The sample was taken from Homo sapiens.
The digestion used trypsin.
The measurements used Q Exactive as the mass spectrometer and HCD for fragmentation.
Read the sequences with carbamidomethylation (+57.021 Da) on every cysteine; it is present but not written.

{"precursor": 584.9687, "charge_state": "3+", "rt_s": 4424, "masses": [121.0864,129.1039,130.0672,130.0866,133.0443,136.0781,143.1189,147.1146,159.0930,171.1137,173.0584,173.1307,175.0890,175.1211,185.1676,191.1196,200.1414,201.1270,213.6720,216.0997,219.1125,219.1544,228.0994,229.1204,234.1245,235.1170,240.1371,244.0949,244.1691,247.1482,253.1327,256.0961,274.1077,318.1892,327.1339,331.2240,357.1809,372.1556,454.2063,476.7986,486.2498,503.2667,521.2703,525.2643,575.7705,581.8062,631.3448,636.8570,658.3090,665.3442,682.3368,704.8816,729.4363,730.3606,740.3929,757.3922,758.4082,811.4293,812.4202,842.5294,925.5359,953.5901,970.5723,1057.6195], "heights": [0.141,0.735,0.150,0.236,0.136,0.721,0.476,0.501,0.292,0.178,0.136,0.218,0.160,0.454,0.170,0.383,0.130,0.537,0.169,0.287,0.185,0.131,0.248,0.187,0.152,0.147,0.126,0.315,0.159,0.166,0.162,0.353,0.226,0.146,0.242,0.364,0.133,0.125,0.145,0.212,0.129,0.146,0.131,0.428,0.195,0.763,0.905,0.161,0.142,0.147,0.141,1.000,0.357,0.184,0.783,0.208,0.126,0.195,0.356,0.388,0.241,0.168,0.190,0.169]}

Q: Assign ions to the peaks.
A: y1 175.12; y2 331.22; y4 503.27; y9^2+ 525.26; y10^2+ 581.81; y11^2+ 631.34; y12^2+ 704.88; y13^2+ 740.39; b2 173.06; b3 274.11; y4-NH3 486.25; b3-H2O 256.10; b4-H2O 327.13

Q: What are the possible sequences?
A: DGTAFVIFGVQDGDRR
Confidence: confident, 99%

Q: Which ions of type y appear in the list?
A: y1, y2, y4, y9, y10, y11, y12 and y13.